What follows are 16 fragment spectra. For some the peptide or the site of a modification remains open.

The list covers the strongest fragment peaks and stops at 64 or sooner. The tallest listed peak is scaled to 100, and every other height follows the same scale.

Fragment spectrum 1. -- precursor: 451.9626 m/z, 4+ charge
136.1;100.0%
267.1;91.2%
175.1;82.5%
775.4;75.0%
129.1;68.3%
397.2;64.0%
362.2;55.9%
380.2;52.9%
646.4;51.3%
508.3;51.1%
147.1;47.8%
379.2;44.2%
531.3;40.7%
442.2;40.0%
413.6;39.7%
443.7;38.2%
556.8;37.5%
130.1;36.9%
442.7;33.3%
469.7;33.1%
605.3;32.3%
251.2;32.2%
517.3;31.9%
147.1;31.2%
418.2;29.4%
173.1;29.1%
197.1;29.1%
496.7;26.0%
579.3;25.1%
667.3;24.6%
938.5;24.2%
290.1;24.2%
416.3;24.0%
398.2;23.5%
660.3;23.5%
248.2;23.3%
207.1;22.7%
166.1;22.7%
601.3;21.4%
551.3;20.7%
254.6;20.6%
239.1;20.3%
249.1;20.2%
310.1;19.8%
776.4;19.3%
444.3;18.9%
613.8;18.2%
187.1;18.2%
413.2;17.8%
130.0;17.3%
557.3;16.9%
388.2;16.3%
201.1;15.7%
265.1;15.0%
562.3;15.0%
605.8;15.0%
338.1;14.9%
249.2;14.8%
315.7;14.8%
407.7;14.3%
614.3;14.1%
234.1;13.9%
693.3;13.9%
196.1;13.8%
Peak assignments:
y1: 175.1
y2: 338.1
y4: 579.3
y4(2+): 290.1
y6(2+): 397.2
b3: 388.2
b7(2+): 442.7
b9(2+): 557.3
b10(2+): 613.8
y4-NH3: 562.3
y11-H3PO4(2+): 660.3
b9-H3PO4(2+): 508.3
imm. Y: 136.1
What it could be:
1. HYSS[Phospho]LESQTLQLYR, moderate
2. HYS[Phospho]SLESQTLQLYR, very low
3. HYSSLES[Phospho]QTLQLYR, very low

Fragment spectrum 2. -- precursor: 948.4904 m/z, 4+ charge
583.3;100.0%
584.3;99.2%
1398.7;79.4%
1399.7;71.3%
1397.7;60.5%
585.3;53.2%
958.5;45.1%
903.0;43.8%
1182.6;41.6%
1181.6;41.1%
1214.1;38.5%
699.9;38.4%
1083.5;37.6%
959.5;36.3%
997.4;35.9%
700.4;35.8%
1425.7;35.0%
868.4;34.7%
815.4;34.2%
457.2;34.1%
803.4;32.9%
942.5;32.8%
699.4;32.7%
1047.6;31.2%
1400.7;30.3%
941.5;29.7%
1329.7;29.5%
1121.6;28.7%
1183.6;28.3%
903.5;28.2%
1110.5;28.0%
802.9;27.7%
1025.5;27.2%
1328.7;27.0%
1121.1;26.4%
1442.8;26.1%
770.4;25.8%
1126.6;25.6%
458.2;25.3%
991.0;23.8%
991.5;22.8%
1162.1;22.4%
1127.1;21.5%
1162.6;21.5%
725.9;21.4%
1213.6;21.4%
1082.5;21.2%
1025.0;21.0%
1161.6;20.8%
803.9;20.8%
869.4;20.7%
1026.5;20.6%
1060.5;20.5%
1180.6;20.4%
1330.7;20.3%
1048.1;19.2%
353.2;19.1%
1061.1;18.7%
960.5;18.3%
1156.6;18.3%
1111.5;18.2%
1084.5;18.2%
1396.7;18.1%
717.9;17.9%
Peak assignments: none made
What it could be: no confident match

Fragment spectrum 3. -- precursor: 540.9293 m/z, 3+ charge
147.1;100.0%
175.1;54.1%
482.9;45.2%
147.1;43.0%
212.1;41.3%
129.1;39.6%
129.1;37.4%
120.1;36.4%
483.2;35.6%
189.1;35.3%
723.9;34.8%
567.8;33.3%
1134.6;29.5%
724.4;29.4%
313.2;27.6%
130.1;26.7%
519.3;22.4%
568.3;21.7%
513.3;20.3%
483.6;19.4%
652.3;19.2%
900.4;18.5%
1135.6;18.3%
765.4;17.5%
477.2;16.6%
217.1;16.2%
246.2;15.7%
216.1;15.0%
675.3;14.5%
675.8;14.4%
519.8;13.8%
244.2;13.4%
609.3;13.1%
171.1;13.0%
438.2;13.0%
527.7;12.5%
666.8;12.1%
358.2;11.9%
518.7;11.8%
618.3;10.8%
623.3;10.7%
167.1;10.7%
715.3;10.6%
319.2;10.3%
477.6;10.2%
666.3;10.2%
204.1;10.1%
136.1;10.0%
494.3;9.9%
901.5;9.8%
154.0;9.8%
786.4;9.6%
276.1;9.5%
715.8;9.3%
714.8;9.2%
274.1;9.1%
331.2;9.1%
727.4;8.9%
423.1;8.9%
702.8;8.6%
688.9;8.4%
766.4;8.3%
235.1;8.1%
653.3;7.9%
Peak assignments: none made
What it could be: unknown

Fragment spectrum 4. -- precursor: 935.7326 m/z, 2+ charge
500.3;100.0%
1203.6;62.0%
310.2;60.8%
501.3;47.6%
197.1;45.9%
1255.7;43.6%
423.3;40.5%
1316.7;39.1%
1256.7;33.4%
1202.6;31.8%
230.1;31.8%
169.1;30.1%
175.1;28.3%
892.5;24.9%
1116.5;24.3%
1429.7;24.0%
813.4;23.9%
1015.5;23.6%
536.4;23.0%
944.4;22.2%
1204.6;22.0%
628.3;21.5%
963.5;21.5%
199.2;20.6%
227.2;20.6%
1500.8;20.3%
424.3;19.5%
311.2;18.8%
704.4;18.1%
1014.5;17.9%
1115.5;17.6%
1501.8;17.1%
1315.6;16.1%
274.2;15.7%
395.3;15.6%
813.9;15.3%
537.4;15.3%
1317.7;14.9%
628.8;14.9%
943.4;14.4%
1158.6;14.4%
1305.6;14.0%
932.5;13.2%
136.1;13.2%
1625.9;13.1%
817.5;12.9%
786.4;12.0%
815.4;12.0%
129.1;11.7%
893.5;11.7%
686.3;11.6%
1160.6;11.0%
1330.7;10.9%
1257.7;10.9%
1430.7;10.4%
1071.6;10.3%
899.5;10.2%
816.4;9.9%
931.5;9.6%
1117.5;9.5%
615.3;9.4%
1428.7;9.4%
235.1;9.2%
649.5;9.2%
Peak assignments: none made
What it could be: not identified

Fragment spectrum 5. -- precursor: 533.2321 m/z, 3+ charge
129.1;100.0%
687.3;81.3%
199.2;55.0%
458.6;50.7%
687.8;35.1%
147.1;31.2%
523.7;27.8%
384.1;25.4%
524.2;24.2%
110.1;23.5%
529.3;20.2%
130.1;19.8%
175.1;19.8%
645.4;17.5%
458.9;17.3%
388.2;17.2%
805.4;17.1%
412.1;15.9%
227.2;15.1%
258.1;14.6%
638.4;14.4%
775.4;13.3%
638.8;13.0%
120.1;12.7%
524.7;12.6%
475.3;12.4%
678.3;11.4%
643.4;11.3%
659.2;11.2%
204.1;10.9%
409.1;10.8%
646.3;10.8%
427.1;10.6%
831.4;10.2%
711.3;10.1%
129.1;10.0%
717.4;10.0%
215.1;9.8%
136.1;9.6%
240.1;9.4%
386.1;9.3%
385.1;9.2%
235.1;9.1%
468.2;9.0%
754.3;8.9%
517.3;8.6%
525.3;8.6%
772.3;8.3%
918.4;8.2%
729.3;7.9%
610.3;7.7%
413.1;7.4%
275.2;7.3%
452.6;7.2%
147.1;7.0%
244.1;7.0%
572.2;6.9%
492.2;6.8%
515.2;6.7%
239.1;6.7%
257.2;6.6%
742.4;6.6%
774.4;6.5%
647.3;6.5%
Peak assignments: none made
What it could be: unknown

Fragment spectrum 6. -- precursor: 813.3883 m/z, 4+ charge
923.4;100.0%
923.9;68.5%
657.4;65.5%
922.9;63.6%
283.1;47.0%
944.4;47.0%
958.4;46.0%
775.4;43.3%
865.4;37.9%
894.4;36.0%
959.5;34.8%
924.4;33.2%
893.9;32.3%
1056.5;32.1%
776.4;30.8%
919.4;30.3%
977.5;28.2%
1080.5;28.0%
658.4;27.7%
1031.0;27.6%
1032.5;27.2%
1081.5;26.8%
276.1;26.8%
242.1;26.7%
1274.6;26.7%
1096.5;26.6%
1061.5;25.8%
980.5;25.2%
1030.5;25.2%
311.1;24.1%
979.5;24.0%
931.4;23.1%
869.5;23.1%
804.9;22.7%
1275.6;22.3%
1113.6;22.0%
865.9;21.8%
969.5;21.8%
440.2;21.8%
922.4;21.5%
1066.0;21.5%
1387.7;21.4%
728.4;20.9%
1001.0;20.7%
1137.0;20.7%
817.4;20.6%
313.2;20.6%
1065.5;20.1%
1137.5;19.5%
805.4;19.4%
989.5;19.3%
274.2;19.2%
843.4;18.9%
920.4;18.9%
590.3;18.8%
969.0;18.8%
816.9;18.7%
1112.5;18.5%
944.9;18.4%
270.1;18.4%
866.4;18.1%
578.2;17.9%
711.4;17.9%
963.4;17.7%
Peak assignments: none made
What it could be: no confident match

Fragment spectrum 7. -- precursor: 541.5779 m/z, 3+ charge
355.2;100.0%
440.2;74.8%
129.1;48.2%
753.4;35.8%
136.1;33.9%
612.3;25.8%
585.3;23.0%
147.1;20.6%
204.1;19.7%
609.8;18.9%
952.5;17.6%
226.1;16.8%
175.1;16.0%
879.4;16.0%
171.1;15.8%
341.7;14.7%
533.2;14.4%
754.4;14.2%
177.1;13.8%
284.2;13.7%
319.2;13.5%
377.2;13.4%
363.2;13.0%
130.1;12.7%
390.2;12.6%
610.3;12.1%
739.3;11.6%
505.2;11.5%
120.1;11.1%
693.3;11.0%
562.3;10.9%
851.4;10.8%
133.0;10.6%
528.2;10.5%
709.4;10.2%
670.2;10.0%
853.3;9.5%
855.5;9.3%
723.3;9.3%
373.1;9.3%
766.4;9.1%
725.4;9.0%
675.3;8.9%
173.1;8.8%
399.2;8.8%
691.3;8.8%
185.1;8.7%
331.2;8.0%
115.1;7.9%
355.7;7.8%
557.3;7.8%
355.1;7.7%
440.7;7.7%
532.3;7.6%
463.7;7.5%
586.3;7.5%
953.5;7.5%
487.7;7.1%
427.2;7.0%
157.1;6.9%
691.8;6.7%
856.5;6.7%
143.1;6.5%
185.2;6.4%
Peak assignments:
y1: 147.1
y2: 284.2
y4: 557.3
y7: 855.5
y9(2+): 505.2
y10(2+): 585.3
y12(2+): 725.4
y13(2+): 753.4
b2: 173.1
b10(2+): 533.2
y1-H2O: 129.1
b4-H3PO4: 355.2
b6 or y5: 670.2
y8 or b9: 952.5
What it could be:
1. DGT[Phospho]VC[Carbamidomethyl]GPGKIC[Carbamidomethyl]IHK as its M+1 isotope, very high
Calculated monoisotopic mass: 1620.7153 Da | Cleavages seen: 8 of 13 | Species: Homo sapiens

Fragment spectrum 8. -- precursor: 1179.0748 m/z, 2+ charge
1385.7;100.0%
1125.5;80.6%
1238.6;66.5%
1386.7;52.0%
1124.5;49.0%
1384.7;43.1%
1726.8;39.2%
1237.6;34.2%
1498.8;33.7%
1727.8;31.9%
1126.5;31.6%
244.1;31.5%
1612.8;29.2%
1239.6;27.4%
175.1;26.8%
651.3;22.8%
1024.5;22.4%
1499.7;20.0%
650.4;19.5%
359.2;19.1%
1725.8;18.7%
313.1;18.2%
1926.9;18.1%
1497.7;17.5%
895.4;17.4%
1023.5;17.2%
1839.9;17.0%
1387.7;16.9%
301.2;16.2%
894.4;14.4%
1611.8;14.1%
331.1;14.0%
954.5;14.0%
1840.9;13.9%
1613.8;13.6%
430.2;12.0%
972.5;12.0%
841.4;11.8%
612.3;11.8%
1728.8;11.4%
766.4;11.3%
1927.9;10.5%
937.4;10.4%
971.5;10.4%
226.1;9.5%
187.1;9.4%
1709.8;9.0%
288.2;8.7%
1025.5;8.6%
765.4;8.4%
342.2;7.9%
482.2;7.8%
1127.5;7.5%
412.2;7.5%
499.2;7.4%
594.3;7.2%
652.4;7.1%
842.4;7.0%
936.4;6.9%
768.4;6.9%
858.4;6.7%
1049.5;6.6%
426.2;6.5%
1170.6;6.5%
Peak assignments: none made
What it could be: none found

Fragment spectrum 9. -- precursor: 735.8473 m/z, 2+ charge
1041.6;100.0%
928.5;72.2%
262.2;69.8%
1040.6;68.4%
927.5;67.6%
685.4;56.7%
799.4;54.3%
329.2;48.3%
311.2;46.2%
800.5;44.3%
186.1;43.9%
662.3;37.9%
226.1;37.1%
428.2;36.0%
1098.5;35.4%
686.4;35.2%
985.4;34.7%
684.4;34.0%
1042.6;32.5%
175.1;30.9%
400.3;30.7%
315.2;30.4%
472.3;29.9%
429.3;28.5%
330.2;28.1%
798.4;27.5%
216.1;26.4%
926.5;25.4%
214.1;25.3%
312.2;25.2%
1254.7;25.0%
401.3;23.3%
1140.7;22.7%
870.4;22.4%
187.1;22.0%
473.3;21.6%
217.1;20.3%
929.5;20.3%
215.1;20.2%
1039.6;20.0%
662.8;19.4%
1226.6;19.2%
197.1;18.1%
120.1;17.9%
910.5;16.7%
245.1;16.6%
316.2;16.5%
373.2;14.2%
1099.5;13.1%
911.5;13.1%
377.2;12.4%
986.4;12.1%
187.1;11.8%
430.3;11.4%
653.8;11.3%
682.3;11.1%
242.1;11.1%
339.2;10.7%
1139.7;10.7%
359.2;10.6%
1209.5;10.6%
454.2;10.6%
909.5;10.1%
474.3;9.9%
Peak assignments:
y1: 175.1
y6: 799.4
y6(2+): 400.3
y7: 927.5
b3: 330.2
b4: 429.3
b8: 929.5
y2-NH3: 339.2
y3-H3PO4: 315.2
b9-H2O: 1040.6
b10-NH3: 1098.5
b4 13C: 430.3
b10-NH3 13C: 1099.5
What it could be:
1. [Acetyl]-SISVDKKEEGT[Phospho]R, very high
Calculated monoisotopic mass: 1469.6763 Da | Error: +2.5 ppm | Cleavages seen: 6 of 11

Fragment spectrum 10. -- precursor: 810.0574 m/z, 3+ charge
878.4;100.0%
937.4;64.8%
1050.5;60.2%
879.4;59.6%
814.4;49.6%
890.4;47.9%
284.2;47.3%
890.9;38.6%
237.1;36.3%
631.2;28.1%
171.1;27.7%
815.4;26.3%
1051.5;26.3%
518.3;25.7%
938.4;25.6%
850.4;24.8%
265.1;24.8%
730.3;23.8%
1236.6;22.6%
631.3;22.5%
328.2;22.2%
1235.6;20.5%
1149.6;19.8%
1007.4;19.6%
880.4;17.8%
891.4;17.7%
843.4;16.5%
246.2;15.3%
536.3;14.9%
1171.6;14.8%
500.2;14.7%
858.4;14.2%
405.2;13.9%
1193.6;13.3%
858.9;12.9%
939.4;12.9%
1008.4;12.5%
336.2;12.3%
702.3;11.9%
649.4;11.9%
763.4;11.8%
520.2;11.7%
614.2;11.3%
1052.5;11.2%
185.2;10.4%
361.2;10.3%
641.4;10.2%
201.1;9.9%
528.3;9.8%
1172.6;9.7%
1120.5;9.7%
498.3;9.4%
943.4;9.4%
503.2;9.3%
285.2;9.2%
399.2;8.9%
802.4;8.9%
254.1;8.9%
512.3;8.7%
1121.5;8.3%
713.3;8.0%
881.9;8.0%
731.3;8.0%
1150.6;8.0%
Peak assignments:
y4: 528.3
y8: 937.4
y15(2+): 858.9
b1: 171.1
b2: 284.2
b4: 512.3
b9: 1149.6
b10: 1236.6
y8 13C: 938.4
b9 13C: 1150.6
What it could be:
1. [Acetyl]-QLEVAEPY[Phospho]PSASPQALPPQQR, low
2. [Acetyl]-QLEVAEPYPSAS[Phospho]PQALPPQQR, very low
3. [Acetyl]-QLEVAEPYPS[Phospho]ASPQALPPQQR, very low

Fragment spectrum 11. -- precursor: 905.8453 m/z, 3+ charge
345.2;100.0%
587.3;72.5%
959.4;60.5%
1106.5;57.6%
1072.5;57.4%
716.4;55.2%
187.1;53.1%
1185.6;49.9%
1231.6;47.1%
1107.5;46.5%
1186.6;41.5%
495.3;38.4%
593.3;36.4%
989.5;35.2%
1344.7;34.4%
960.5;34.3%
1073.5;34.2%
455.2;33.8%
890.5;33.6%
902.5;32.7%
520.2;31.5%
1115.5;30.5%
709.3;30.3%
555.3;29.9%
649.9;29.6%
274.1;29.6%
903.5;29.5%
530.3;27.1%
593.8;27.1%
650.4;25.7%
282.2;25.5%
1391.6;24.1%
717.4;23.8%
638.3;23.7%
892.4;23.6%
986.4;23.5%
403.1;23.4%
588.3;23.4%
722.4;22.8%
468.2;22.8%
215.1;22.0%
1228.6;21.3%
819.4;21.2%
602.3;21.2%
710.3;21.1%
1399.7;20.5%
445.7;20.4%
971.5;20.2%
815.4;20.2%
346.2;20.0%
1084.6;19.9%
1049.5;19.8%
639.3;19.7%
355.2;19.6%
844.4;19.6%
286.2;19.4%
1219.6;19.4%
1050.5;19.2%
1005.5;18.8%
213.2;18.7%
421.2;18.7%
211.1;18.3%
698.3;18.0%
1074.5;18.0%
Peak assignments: none made
What it could be: not identified

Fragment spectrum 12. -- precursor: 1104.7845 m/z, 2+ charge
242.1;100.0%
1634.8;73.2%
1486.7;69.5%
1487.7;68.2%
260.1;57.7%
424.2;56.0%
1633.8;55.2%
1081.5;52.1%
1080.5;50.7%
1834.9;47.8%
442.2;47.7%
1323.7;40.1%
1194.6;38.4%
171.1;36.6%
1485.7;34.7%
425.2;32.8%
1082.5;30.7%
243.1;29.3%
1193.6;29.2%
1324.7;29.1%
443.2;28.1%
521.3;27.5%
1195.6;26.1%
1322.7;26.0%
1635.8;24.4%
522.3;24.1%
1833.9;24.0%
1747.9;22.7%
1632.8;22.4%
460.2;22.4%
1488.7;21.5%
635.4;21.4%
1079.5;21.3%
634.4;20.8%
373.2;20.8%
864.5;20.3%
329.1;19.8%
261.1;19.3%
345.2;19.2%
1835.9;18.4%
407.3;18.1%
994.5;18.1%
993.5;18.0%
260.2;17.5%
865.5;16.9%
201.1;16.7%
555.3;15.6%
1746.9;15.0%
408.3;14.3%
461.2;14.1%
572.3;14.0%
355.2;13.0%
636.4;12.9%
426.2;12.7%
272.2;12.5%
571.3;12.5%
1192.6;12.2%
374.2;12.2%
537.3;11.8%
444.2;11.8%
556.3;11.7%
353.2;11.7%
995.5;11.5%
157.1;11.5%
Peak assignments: none made
What it could be: not identified

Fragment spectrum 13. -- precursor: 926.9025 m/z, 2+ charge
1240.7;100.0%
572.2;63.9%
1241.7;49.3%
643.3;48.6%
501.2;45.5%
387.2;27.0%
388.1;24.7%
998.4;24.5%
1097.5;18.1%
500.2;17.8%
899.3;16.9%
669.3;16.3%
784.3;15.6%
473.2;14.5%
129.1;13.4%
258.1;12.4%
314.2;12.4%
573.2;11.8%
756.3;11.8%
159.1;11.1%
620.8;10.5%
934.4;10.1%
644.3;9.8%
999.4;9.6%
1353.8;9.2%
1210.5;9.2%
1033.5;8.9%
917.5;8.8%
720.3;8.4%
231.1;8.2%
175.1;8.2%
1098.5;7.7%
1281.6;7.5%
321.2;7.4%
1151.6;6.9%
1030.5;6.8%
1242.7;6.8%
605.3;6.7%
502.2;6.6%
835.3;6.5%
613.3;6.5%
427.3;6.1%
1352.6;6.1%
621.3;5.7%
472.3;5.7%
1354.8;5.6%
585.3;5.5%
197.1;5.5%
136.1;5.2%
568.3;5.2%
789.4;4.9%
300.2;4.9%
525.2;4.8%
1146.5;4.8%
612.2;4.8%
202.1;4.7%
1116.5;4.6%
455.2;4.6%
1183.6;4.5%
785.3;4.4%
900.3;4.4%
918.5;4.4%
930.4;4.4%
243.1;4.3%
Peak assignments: none made
What it could be: no confident match

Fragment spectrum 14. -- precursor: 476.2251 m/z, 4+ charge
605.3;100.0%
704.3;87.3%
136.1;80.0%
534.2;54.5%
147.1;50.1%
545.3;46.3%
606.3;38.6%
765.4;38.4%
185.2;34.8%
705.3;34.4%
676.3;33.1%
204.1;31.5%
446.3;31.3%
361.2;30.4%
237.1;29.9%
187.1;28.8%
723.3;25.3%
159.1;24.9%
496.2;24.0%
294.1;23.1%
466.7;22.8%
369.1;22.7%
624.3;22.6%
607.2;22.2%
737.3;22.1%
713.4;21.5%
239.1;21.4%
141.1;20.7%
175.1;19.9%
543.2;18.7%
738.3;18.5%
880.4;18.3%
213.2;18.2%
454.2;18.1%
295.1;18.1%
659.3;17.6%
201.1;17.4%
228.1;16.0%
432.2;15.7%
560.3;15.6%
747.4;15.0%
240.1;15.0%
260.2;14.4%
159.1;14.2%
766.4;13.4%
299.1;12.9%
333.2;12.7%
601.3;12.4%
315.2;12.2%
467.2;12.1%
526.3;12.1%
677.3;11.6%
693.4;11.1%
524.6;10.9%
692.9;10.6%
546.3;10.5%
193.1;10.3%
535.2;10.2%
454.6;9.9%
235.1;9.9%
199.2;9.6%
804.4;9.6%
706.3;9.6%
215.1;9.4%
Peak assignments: none made
What it could be: no peptide assigned

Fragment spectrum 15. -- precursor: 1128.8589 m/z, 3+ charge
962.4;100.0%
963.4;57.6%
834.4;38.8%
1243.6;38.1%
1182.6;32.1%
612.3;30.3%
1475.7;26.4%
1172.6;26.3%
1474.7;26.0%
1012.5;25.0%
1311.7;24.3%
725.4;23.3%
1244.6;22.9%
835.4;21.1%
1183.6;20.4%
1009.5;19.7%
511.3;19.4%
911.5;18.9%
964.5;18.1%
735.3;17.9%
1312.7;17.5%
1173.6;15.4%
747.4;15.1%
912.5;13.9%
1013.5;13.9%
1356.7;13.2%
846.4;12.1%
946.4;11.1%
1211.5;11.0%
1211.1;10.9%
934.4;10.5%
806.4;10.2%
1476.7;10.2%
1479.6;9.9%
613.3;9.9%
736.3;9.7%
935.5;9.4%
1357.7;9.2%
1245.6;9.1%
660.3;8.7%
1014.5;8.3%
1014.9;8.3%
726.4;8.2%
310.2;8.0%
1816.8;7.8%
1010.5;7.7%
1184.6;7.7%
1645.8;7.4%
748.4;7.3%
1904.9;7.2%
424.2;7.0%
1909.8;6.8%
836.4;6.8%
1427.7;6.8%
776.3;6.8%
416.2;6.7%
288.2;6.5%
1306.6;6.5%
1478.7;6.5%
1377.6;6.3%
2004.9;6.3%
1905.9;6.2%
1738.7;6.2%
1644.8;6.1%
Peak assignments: none made
What it could be: unassigned

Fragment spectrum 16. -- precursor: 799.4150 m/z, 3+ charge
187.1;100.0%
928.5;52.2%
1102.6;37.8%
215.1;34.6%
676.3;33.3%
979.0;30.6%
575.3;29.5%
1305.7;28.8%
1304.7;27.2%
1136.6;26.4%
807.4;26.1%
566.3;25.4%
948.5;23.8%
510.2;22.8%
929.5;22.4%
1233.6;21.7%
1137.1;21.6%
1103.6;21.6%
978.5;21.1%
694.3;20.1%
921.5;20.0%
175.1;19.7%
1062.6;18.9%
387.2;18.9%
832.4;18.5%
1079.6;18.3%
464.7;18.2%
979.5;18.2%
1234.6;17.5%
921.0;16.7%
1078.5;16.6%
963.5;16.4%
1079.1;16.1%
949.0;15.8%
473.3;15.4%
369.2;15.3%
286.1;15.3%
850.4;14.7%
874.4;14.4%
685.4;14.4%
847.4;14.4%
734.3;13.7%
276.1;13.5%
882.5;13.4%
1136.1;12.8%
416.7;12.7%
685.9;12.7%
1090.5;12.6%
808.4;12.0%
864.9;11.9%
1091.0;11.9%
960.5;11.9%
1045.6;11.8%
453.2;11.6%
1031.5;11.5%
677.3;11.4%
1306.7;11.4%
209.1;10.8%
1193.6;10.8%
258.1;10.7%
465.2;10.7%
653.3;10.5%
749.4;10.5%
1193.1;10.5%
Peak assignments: none made
What it could be: unknown

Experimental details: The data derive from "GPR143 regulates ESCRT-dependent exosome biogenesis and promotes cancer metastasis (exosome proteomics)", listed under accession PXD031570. Organism: Homo sapiens. Acquired on Q Exactive. Fragment m/z values are accurate only to about 0.5.